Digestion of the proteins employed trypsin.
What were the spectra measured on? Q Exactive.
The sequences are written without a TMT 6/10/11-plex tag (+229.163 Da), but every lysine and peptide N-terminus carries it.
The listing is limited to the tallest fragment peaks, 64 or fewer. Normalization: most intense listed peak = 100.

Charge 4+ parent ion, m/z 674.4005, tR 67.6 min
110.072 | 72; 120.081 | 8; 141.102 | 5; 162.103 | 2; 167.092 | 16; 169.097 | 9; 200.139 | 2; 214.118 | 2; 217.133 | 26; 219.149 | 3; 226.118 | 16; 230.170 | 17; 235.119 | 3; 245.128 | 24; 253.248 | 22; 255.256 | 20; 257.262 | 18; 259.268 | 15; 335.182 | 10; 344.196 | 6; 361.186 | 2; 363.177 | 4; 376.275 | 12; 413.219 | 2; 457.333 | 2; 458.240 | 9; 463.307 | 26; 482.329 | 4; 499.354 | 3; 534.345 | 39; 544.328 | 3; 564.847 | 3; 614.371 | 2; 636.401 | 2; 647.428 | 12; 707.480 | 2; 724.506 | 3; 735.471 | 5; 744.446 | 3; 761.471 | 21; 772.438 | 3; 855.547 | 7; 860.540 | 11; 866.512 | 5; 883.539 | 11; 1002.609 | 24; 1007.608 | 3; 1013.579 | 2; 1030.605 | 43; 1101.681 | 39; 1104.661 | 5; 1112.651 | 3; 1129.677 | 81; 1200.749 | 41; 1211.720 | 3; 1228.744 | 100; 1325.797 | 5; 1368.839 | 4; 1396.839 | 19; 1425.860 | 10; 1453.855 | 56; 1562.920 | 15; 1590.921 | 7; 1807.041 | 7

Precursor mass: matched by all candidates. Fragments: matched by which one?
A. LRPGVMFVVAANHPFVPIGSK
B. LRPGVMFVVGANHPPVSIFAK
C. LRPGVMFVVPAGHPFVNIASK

C, LRPGVMFVVPAGHPFVNIASK. How many b and y ions match? 7 for A, 6 for B and 17 for C.

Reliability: confident, 99%
Explained peaks: [(1228.744, "b9"), (1129.677, "b8"), (110.072, "imm(H)"), (1453.855, "b12"), (1030.605, "b7"), (1200.749, "a9"), (534.345, "y3"), (1101.681, "a8"), (217.133, "internal PF-CO"), (463.307, "y2"), (1002.609, "a7"), (245.128, "internal PF"), (761.471, "y5"), (1396.839, "b11"), (230.170, "intact tag"), (226.118, "internal PAG"), (1562.920, "a13"), (647.428, "y4"), (376.275, "y1"), (860.540, "y6"), (883.539, "b6"), (1425.860, "a12"), (169.097, "internal PA"), (458.240, "internal PFVN"), (120.081, "imm(F)"), (1590.921, "b13"), (855.547, "a6"), (344.196, "internal PFV"), (735.471, "b5-NH3"), (866.512, "b6-NH3"), (141.102, "internal PA-CO"), (1325.797, "b10"), (1104.661, "y8"), (363.177, "internal PAGH"), (1368.839, "a11"), (482.329, "b2-NH3"), (1007.608, "y7"), (499.354, "b2"), (1211.720, "b9-NH3"), (744.446, "y5-NH3"), (235.119, "internal HP"), (1112.651, "b8-NH3"), (636.401, "b4-NH3"), (214.118, "internal VN"), (361.186, "internal FVN"), (1013.579, "b7-NH3")]